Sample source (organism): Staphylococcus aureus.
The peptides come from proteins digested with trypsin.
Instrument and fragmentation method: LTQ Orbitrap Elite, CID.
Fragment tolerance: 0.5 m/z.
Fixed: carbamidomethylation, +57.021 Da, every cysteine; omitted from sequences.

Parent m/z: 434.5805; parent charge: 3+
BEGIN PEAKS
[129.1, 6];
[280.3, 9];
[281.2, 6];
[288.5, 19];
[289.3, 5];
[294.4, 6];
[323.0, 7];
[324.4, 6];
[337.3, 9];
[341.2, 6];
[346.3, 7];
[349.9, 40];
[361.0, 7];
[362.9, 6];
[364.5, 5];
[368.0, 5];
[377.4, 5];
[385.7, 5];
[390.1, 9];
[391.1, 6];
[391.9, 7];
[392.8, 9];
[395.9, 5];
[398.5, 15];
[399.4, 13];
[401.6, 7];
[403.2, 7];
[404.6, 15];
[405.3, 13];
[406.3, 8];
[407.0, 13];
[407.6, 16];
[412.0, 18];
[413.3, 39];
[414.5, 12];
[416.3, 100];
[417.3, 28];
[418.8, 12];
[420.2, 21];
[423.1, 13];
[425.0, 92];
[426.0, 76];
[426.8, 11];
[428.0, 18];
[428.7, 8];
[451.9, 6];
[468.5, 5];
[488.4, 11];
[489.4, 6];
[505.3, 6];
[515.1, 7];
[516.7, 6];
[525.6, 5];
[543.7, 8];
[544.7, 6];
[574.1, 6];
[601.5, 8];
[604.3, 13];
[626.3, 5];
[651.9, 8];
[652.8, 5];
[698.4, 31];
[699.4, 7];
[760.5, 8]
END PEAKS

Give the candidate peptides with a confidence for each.
M(ox)KDNVPLNVKK - 90%

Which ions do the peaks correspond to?
y6^2+ 349.9
b7^2+ 407.6
y4 488.4
y5 601.5
b5 604.3
y6 698.4
y6 iso1 699.4

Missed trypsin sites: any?
2 left uncut: after K2 and K10.

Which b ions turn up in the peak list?
b5 and b7.

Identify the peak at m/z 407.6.
You are looking at b7^2+ at m/z 407.6, which corresponds to the first 7 residues (MKDNVPL), charge 2+.

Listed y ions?
y4, y5 and y6.